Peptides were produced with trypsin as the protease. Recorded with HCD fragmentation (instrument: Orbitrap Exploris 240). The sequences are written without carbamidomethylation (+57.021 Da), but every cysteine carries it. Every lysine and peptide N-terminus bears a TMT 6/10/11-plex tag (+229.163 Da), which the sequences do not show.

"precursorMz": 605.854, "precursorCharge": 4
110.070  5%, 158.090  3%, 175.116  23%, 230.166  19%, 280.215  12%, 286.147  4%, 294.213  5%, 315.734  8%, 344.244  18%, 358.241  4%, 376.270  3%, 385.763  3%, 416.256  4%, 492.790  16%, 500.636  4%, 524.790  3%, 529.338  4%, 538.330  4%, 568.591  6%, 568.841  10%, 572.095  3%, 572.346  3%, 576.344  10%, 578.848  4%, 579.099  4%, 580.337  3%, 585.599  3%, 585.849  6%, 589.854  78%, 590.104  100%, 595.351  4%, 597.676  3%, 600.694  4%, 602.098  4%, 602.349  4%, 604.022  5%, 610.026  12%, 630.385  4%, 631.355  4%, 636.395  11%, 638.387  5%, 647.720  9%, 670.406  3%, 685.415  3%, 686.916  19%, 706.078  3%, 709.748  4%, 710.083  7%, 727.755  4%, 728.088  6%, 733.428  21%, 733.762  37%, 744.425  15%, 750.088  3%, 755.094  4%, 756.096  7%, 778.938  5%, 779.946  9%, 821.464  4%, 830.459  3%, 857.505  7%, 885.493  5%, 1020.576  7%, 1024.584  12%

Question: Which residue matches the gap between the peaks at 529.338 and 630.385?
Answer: Subtraction gives 101.047, which matches the residue mass of threonine (T) (101.048).

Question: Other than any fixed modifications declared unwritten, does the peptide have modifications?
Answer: Yes, list oxidation on M3.

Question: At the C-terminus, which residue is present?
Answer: Residue: arginine (R).

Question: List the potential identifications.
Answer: KQM[Oxidation]ADTGKLNTLLQR
Confidence: very high, 99%
Lower-ranked matches: none found

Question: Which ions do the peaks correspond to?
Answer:
590.104: prec-CH4SO^4+ 13C
589.854: prec-CH4SO^4+
175.116: y1
230.166: tag ion
686.916: y10^2+
744.425: y6
636.395: y9^2+
779.946: y12^2+
857.505: y7
294.213: b1^2+
631.355: b11^3+
358.241: b2^2+
529.338: y4
286.147: y2-NH3
416.256: y3
630.385: y5
158.090: y1-NH3
524.790: b5^2+
597.676: b10^3+

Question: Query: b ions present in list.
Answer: b1, b2, b5, b10 and b11.

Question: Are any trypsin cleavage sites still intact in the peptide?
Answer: The enzyme failed to cut after K1 and K8, giving a count of 2.

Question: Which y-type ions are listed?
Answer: y1, y3, y4, y5, y6, y7, y9, y10 and y12.